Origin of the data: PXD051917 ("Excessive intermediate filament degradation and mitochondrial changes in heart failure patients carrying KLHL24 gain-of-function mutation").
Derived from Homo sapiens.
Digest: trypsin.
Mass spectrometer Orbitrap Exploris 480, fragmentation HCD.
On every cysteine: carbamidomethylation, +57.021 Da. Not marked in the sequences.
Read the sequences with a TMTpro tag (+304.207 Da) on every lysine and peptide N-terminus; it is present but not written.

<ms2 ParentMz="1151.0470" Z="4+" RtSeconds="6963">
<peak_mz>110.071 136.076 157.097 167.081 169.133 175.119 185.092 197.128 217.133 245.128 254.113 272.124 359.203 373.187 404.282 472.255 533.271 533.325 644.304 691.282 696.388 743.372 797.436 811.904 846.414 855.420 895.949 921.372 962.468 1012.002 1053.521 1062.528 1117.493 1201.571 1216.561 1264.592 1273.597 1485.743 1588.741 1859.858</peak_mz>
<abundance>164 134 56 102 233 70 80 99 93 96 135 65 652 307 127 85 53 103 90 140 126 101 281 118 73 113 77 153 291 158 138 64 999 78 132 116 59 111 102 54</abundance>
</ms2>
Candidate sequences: {"VEYTPYEEGLHSVDVTYDGSPVPSSPFQVPVTEGCDPSR": "99%"}
Mods: only the fixed ones; Formula: C197[13C]7H303N47[15N]2O70S; Calculated mass: 4600.1553 Da; Precursor mass error: +0.8 ppm; Matched intensity: 98%; Protein: Filamin-A (FLNA, P21333); Residues: 1319-1357; Measured neutral mass: 4600.159 Da; Stretches of unproven order: P5-L10, V13-D14, Y17-D18, G19-S20, P21-V22, P23-S25, P26-Q28, P30-V31, T32-E33, G34-D36, P37-S38
Matched peaks: 110.071 is immonium H, 136.076 is immonium Y, 157.097 is int SP-CO, 167.081 is int SP-H2O, 169.133 is int PV-CO, 175.119 is y1, 185.092 is int SP, 197.128 is int PV, 217.133 is int PF-CO, 245.128 is int PF, 254.113 is int PSS-H2O, 272.124 is int PSS, 359.203 is y3, 373.187 is int PFQ, 404.282 is b1, 472.255 is int PFQV, 533.325 is b2, 644.304 is int PSSPFQ, 691.282 is y6, 696.388 is b3, 797.436 is b4, 811.904 is b11++, 846.414 is b12-H2O++, 855.420 is b12++, 895.949 is b13-H2O++, 921.372 is y8, 962.468 is b14++, 1012.002 is b15++, 1053.521 is b16-H2O++, 1062.528 is b16++, 1117.493 is y10, 1201.571 is b18++, 1216.561 is y11, 1264.592 is b20-H2O++, 1273.597 is b20++, 1485.743 is b10, 1588.741 is y14, 1859.858 is y17